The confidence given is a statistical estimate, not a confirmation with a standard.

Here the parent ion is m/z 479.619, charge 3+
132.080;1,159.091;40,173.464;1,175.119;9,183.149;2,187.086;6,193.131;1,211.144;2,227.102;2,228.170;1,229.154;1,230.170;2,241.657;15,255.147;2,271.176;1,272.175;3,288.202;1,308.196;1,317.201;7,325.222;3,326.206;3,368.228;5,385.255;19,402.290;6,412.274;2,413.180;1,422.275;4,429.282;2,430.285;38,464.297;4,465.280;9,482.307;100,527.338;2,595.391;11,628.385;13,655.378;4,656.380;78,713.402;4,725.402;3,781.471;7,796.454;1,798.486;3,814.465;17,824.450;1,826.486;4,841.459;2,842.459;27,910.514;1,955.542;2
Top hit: [TMT6plex]-SLPEWLPPLR
Posterior probability: 0.99
Mods: a TMT 6/10/11-plex tag on the N-terminus; Chemical formula: C66[13C]4H110N15[15N]O16; Calculated monoisotopic mass: 1435.8390 Da; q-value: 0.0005; Organism: Chaetomium thermophilum; Observed mass: 1435.835 Da
Identified fragments: y1 175.119, y2 288.202, y3 385.255, y3++ 193.131, y4 482.307, y4++ 241.657, y5 595.391, y6 781.471, y7 910.514, b1 317.201, b2 430.285, b3 527.338, b4 656.380, b5 842.459, b6 955.542, y2-NH3 271.176, y3-NH3 368.228, y4-H2O 464.297, y4-NH3 465.280, b2-H2O 412.274, b5-H2O 824.450, a2 402.290, a4 628.385, a5 814.465, internal LP-CO 183.149, internal LP 211.144, internal PE 227.102, internal LPP 308.196, internal PEW 413.180, imm(W) 159.091, cleaved tag 230.170

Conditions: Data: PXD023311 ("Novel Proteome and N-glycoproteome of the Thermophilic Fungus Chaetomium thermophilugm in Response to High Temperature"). The sample analysed here came from Thermochaetoides thermophila. The sample: strain: CGMCC 3.17990; material: mycelium; medium: CCM medium; time: 3 days growth; temperature: 30, 50 and 55 °C mixed in one TMT set; fraction: 5. The peptides result from digestion with trypsin. Tandem mass spectra were obtained on Q Exactive Plus by means of HCD fragmentation.